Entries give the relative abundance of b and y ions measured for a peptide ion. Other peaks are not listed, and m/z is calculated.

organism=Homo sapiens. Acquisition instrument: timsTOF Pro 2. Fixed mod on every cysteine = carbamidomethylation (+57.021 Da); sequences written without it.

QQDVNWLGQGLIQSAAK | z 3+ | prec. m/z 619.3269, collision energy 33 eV
376.219 999 y4
471.220 660 b4
504.278 854 y5
585.263 515 b5
617.362 625 y6
730.446 48 y7
771.342 656 b6
787.467 753 y8
915.526 431 y9
972.547 700 y10

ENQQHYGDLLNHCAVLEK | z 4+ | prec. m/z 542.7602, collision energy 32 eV
276.155 744 y2
360.191 769 y6(2+)
389.239 680 y3
428.721 975 y7(2+)
488.308 999 y4
542.284 783 y9(2+)
559.345 715 y5
637.269 925 b5
656.340 911 y11(2+)
684.851 735 y12(2+)
719.376 877 y6
725.329 539 b12(2+)
766.382 744 y13(2+)
800.332 774 b6
856.435 450 y7
970.477 235 y8
1083.562 519 y9

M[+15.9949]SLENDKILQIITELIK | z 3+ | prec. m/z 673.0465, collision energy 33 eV
235.075 581 b2
348.159 595 b3
477.201 223 b4
591.244 468 b5
594.800 272 b10(2+)
603.371 877 y5
651.342 999 b11(2+)
706.271 808 b6
716.455 599 y6
770.969 890 y13(2+)
829.539 413 y7
835.490 490 y14(2+)
892.032 377 y15(2+)
947.450 472 b8
957.598 204 y8
1183.766 531 y10

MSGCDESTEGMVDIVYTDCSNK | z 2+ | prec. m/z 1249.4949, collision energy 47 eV
623.245 871 y5
680.201 999 b6
767.233 580 b7
887.356 623 y7
997.324 623 b9

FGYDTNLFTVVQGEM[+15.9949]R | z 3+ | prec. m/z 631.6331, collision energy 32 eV
322.154 474 y2
368.176 709 y6(2+)
417.711 603 y7(2+)
483.187 359 b4
508.218 999 y4
584.235 364 b5
636.277 796 y5
698.278 345 b6
735.345 417 y6
811.362 546 b7
834.414 324 y7
935.461 95 y8
1082.530 192 y9

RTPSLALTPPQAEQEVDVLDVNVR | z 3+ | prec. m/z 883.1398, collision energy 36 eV
388.230 394 y3
487.299 477 y4
555.325 885 b5
602.326 450 y5
626.362 431 b6
643.341 741 y11(2+)
681.872 568 b13(2+)
715.410 575 y6
739.446 999 b7
745.902 360 b14(2+)
810.423 613 b15(2+)
814.478 579 y7
840.494 685 b8
859.957 613 b16(2+)
904.463 799 y16(2+)
917.471 923 b17(2+)
929.505 492 y8
954.987 538 y17(2+)
967.005 488 b18(2+)
1011.529 447 y18(2+)
1023.547 515 b19(2+)
1028.573 507 y9
1157.616 439 y10
1162.658 295 b11
1285.675 220 y11
1362.738 333 b13

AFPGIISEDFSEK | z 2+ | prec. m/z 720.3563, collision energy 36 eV
510.256 999 y4
841.357 938 y7
954.441 710 y8
1067.526 543 y9
1124.547 833 y10

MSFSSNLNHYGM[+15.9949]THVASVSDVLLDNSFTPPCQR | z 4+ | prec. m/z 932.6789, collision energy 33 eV
329.160 537 y5(2+)
463.208 269 y3
553.756 421 y9(2+)
560.261 633 y4
611.269 297 y10(2+)
657.314 999 y5
667.812 344 y11(2+)
758.361 763 y6
905.430 264 y7
990.441 301 b18(2+)
992.462 169 y8
1003.486 262 y18(2+)
1018.441 295 b9
1106.505 279 y9
1141.004 228 b21(2+)
1197.546 385 b22(2+)
1221.532 269 y10
1254.088 303 b23(2+)
1537.727 205 y27(2+)

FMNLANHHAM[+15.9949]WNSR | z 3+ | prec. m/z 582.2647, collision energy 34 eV
279.116 794 b2
393.159 572 b3
459.206 999 y7(2+)
506.243 772 b4
562.273 616 y4
577.280 483 b5
584.757 716 y9(2+)
620.275 799 y10(2+)
676.817 927 y11(2+)
691.323 999 b6
733.839 882 y12(2+)
780.346 688 y6
799.359 688 y13(2+)
828.382 122 b7
917.405 294 y7
1036.478 433 b9
1054.464 560 y8

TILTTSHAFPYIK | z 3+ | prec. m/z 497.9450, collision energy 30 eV
215.139 642 b2
328.223 730 b3
438.242 946 y7(2+)
520.313 759 y4
582.806 783 y10(2+)
639.348 824 y11(2+)
667.381 491 y5
738.419 999 y6